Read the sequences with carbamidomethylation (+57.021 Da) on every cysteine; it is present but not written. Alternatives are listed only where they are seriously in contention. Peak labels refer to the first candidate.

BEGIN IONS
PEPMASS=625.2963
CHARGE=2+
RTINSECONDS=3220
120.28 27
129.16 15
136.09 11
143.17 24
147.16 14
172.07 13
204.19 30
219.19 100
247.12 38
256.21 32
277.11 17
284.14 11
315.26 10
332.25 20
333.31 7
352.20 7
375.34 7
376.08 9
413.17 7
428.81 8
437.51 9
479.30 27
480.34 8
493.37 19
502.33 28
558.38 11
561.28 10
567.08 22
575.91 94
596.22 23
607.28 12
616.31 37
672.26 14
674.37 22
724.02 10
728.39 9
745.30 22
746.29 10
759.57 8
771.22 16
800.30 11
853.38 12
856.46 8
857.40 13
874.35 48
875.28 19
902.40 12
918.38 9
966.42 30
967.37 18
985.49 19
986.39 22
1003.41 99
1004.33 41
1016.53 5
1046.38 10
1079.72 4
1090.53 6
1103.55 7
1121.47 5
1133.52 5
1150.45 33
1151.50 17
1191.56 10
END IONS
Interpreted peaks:
mz,ion
147.16,y1 +K
204.19,y2 +G
332.25,y3 +Q
479.30,y4 +F
745.30,y6 +EH
874.35,y7 +E
1003.41,y8 +E
502.33,y8^2
1150.45,y9 +F
575.91,y9^2
247.12,b2 +VF
376.08,b3 +E
771.22,b6 +EEH
918.38,b7 +F
1046.38,b8 +Q
1103.55,b9 +G
129.16,y1-18
856.46,y7-18
857.40,y7-17
428.81,y7-18^2
986.39,y8-17
493.37,y8-18^2
1133.52,y9-17
219.19,a2
480.34,y4 13C
746.29,y6 13C
875.28,y7 13C
1004.33,y8 13C
1151.50,y9 13C
Likeliest peptide: VFEEEHFQGK (prob. 99%)
Mods: none; Theoretical neutral mass: 1248.5775 Da; Share of listed intensity explained: 62%; Bond coverage: 8 of 9; Protein match: Beta-crystallin A2 (cryba2b, Q45FX9); Protein's organism: Danio rerio; Neutral mass: 1248.578 Da; Residues whose order the peaks leave open: E5-H6

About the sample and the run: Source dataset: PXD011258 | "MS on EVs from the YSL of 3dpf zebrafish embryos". The sample was taken from Danio rerio. Embryos dissociated with collagenase I; exosomes isolated from supernatant by ultracentrifugation; GFP-trap enrichment; nanoLC C18 100 min gradient on Orbitrap Fusion, HCD with ion trap MS2. Conditions of this sample: material: extracellular vesicles. Digested with trypsin. For these measurements the instrument was LTQ Orbitrap and fragmentation was done by HCD. The fragment scans are low resolution (about ±0.5 m/z).